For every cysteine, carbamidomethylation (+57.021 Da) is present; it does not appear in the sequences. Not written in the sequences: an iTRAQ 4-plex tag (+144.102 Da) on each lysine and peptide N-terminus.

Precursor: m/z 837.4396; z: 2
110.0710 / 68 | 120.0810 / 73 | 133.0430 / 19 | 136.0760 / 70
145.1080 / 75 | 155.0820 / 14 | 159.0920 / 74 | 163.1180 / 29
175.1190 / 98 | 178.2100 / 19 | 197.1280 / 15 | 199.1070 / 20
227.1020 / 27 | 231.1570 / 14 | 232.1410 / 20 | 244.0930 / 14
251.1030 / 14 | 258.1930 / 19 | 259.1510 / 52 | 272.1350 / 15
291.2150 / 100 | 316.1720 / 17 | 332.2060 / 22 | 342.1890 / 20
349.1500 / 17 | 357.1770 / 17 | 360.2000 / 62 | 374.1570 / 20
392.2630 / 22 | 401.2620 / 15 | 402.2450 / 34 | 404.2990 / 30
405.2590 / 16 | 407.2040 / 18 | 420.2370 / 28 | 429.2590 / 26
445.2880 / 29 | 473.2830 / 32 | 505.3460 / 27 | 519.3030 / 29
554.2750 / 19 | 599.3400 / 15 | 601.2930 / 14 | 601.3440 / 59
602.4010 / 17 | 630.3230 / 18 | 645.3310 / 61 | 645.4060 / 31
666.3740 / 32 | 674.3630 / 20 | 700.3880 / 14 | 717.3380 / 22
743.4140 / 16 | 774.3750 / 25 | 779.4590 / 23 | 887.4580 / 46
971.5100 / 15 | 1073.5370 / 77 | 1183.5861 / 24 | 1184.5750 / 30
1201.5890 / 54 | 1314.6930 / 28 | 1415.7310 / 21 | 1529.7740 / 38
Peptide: NTIQWLENELNR (99%)
Modifications: only the fixed ones
Explained intensity: 49%
Bonds covered: 9 of 11
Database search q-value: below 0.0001
Taxon: Mus musculus
Residues whose order the peaks leave open: N8-E9, L10-N11
Ion assignments:
| m/z | ion |
|---|---|
| 175.1190 | y1+ |
| 402.2450 | y3+ |
| 645.3310 | y5+ |
| 774.3750 | y6+ |
| 887.4580 | y7+ |
| 1073.5370 | y8+ |
| 1201.5890 | y9+ |
| 601.2930 | y9++ |
| 1314.6930 | y10+ |
| 1415.7310 | y11+ |
| 259.1510 | b1+ |
| 360.2000 | b2+ |
| 473.2830 | b3+ |
| 601.3440 | b4+ |
| 272.1350 | y2-NH3+ |
| 1183.5861 | y9-H2O+ |
| 1184.5750 | y9-NH3+ |
| 342.1890 | b2-H2O+ |
| 231.1570 | a1+ |
| 332.2060 | a2+ |
| 445.2880 | a3+ |
| 244.0930 | internal EN |
| 357.1770 | internal LEN |
| 159.0920 | imm W |
| 145.1080 | whole tag |

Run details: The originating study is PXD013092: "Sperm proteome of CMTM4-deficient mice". Organism: Mus musculus. Experimental condition: material: sperm; itraq mix: Cmtm4 knockout and wild type. The digesting enzyme was trypsin. The mass spectrometer was Q Exactive.